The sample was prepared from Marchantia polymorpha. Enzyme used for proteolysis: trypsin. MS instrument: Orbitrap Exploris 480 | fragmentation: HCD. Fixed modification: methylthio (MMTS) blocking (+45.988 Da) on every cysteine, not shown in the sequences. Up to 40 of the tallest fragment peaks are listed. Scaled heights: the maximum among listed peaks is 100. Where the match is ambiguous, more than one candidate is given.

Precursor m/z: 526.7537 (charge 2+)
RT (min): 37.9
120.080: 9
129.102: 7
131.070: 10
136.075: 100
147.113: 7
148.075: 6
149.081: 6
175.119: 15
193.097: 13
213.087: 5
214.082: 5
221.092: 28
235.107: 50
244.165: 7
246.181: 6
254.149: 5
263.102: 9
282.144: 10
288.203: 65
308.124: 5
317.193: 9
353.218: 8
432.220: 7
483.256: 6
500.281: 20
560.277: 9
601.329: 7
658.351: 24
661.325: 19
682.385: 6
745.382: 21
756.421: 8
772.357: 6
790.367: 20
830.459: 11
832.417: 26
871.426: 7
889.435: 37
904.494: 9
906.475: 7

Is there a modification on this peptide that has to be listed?
No modifications to list.

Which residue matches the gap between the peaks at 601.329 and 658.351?
They sit 57.022 apart, and that matches glycine (G) (residue mass 57.021).

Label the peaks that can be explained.
175.119 -> y1 | 288.203 -> y2 | 500.281 -> y4 | 601.329 -> y5 | 658.351 -> y6 | 745.382 -> y7 | 832.417 -> y8 | 889.435 -> y9 | 221.092 -> b2 | 308.124 -> b3 | 483.256 -> y4-NH3 | 871.426 -> y9-H2O | 193.097 -> a2 | 213.087 -> internal PD | 136.075 -> imm. Y

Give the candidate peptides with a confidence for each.
YGSSGTPDIR, very strong

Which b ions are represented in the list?
b2 and b3.

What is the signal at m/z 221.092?
m/z 221.092 corresponds to b2, i.e. the first 2 residues (YG), charge 1+.

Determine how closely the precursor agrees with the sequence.
Computed m/z 526.7540, giving -0.6 ppm error.

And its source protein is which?
Uncharacterized protein (Mp_3g17240, A0AAF6B1R3), residues 164 to 173 (other genes whose proteins hold it: 1).